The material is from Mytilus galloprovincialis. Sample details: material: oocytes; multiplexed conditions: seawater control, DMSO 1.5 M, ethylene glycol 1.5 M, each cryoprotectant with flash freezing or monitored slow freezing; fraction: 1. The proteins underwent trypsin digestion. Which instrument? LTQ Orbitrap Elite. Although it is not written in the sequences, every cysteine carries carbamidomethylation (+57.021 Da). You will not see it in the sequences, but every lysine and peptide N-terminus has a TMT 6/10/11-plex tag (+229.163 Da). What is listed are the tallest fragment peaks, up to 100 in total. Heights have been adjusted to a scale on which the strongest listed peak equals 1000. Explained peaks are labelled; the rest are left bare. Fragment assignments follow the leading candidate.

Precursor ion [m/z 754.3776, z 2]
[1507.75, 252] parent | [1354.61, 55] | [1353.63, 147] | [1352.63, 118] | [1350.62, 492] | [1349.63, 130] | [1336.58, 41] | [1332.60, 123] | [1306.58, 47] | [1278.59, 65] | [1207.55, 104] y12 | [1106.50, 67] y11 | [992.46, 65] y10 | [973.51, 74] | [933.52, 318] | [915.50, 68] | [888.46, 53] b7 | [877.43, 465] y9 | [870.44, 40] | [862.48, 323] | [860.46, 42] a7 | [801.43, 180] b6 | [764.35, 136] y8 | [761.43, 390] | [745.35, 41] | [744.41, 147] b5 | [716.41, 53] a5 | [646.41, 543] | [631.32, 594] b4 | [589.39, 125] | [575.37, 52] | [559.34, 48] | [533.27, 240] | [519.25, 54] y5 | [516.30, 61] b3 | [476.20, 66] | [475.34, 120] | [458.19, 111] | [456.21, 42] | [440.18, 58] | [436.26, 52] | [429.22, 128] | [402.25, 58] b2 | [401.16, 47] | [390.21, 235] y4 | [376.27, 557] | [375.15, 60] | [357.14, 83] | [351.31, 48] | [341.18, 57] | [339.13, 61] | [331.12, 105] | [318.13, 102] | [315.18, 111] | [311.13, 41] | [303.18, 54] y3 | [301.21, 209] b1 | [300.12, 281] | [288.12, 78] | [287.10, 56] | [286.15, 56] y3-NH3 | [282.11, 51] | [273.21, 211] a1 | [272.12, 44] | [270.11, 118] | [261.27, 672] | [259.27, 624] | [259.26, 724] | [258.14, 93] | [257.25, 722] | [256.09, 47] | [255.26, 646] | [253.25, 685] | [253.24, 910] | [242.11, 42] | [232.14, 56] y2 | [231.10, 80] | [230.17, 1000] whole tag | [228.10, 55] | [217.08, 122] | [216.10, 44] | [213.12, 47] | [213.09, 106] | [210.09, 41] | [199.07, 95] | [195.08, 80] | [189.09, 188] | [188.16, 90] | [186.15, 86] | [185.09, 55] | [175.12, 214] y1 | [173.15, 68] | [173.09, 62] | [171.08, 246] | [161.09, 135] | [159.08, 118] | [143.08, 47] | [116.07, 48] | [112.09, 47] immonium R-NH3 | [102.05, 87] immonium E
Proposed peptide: ATNDLGSTESAGR
P(correct): 0.99
Mods: only the fixed ones
Calculated mass: 1506.7477 Da
Mass error: -4.7 ppm
Bond coverage: 12 of 12
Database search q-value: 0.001
Observed mass: 1506.741 Da
Stretches of unproven order: none